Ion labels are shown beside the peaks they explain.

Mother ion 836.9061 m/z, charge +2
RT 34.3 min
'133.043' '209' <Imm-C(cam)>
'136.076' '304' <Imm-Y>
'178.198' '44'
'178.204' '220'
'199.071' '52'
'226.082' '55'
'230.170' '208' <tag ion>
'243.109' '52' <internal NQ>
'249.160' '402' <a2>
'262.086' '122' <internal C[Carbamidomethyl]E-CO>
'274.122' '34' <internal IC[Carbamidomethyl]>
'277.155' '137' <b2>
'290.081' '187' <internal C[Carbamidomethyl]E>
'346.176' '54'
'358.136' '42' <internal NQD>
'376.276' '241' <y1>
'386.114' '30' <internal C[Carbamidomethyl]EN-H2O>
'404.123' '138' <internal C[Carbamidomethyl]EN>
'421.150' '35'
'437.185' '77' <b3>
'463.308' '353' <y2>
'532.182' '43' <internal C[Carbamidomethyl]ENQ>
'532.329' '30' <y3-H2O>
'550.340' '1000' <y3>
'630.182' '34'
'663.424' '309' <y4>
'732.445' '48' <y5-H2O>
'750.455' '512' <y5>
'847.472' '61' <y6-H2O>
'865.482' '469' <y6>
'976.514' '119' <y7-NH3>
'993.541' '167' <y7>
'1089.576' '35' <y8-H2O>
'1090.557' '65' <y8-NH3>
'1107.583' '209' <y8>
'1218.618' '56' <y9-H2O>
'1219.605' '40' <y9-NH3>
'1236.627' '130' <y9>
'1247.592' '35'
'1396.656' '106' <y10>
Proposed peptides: {"YIC[Carbamidomethyl]ENQDSISSK[TMT6plex]": "99%"}
Formula: C67[13C]4H114N17[15N]O26S; Calculated mass: 1671.7977 Da; Precursor mass error: -0.0 ppm; Bond coverage: 10 of 11; From protein: Albumin (ALB, P02768); Precursor neutral mass: 1671.798 Da; Order not shown by the fragments: Y1-I2

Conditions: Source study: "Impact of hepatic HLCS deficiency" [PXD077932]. Derived from Mus musculus. Sample conditions: run type: fraction series; material: liver; genotype: Hlcs floxed; time: 24 h fasted; tmt mix: eGFP-injected control and iCre-injected Hlcs liver knockout; fraction: 9. The digestion used trypsin. MS instrument: Orbitrap Fusion Lumos | fragmentation: HCD.